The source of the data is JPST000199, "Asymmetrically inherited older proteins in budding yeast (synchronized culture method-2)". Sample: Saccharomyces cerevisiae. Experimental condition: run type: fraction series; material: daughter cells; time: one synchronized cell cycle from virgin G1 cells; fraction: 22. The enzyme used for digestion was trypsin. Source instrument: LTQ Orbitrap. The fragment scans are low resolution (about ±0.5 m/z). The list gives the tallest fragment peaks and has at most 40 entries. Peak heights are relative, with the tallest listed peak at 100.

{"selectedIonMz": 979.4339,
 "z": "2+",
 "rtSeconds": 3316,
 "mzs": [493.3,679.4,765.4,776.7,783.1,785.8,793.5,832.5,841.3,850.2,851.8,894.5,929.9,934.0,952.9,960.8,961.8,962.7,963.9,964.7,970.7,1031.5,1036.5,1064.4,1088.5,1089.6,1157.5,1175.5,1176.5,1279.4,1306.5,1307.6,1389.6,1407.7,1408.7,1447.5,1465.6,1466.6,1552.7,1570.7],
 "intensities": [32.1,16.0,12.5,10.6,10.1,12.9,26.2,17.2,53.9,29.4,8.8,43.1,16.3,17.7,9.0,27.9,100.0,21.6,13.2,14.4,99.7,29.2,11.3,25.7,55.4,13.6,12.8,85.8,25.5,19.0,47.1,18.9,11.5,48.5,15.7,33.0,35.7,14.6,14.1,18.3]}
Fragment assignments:
y4: 493.3
y6 +SV: 679.4
y7 +N: 793.5
y8 +T: 894.5
y9 +H: 1031.5
y10 +G: 1088.5
y11 +S: 1175.5
y12 +M: 1306.5
y13 +T: 1407.7
y14 +Y: 1570.7
y14++: 785.8
y15++ +Q: 850.2
y16++ +C(cam): 929.9
b6: 783.1
b9 +SGH: 1064.4
b11 +TN: 1279.4
b13 +SV: 1465.6
b14 +S: 1552.7
y11-H2O: 1157.5
y13-H2O: 1389.6
b6-H2O: 765.4
b13-H2O: 1447.5
a9: 1036.5
parent-H2O++: 970.7
y10 isotope: 1089.6
y11 isotope: 1176.5
y12 isotope: 1307.6
y13 isotope: 1408.7
b13 isotope: 1466.6
Proposed sequence: VC(cam)QYTMSGHTNSVSC(cam)VK [99%]
Molecular formula: C79H128N24O28S3
Intensity explained: 74%
Bonds covered: 13 of 16
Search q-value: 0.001
Taxon: Saccharomyces cerevisiae
Precursor neutral mass: 1956.853 Da
Residues the ladder does not order: S12-V13, C15-K17